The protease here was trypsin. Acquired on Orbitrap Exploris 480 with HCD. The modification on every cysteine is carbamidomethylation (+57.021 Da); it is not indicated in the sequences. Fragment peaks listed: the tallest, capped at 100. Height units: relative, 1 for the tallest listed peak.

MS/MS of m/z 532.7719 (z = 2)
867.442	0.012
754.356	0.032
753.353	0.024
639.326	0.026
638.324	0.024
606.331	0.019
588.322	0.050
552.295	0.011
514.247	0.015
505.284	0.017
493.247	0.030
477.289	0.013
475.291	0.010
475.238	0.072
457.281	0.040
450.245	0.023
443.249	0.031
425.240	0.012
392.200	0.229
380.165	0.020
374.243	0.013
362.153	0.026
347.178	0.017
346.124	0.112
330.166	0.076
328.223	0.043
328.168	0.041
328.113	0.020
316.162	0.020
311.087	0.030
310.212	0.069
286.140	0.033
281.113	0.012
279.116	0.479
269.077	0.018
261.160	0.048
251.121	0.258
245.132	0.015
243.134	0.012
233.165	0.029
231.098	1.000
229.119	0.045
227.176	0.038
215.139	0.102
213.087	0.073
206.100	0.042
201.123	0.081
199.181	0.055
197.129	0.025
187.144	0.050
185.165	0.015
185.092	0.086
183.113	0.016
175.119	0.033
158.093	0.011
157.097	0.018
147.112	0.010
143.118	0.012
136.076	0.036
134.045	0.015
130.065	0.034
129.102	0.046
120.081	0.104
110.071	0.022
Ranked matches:
1. MFIITIDPD	99%
Chemical formula: C49H77N9O15S
Calculated monoisotopic mass: 1063.5260 Da
Intensity explained: 77%
Bonds covered: 7 of 8
Specificity: one end was not made by the enzyme
Stretches of unproven order: M1-F2
Peak identities: 120.081 (immonium F), 134.045 (y1+), 187.144 (internal IT-CO), 197.129 (internal IT-H2O), 199.181 (internal II-CO), 201.123 (internal ID-CO), 213.087 (y2-H2O+), 215.139 (internal IT), 227.176 (internal II), 229.119 (internal ID), 231.098 (y2+), 233.165 (internal FI-CO), 251.121 (a2+), 261.160 (internal FI), 279.116 (b2+), 310.212 (internal IIT-H2O), 328.113 (y3-H2O+), 328.223 (internal IIT), 330.166 (internal TID), 346.124 (y3+), 374.243 (internal FII), 392.200 (b3+), 443.249 (internal ITID), 475.291 (internal FIIT), 477.289 (a4+), 505.284 (b4+), 588.322 (b5-H2O+), 606.331 (b5+)